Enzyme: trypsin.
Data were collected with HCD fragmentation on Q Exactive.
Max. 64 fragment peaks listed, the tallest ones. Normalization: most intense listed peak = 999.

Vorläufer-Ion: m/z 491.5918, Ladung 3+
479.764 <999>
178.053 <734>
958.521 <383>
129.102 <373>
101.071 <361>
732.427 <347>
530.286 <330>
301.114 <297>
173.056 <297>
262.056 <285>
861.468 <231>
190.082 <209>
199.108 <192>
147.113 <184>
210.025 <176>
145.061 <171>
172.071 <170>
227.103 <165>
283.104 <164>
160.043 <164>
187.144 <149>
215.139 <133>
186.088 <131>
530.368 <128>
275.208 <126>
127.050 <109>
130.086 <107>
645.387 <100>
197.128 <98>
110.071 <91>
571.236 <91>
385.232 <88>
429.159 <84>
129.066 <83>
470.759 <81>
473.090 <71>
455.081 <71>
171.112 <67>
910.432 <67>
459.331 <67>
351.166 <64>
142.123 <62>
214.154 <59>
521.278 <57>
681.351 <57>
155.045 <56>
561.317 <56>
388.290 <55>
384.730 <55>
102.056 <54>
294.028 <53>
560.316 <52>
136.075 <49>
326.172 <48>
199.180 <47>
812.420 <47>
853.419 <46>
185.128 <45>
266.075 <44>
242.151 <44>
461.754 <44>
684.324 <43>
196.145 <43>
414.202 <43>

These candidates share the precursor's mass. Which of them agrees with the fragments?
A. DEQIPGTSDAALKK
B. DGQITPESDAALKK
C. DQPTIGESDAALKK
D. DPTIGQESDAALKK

(B)
The counts of b and y ions that match are 7 for A, 14 for B, 8 for C and 8 for D.

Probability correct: 99%
Marked peaks: 101.071 Imm-Q, 102.056 Imm-E, 129.102 y1-H2O, 130.086 y1-NH3, 145.061 a2, 147.113 y1, 155.045 b2-H2O, 171.112 int. TP-CO, 173.056 b2, 185.128 int. AL, 186.088 int. GQ, 187.144 int. IT-CO, 197.128 int. IT-H2O, 199.108 int. TP, 214.154 int. QI-CO, 215.139 int. IT, 227.103 int. PE, 242.151 int. QI, 275.208 y2, 283.104 b3-H2O, 301.114 b3, 388.290 y3, 414.202 b4, 429.159 int. PESD, 459.331 y4, 470.759 y9-H2O(2+), 479.764 y9(2+), 521.278 y10-H2O(2+), 530.286 y10(2+), 530.368 y5, 571.236 int. PESDAA, 645.387 y6, 732.427 y7, 861.468 y8, 958.521 y9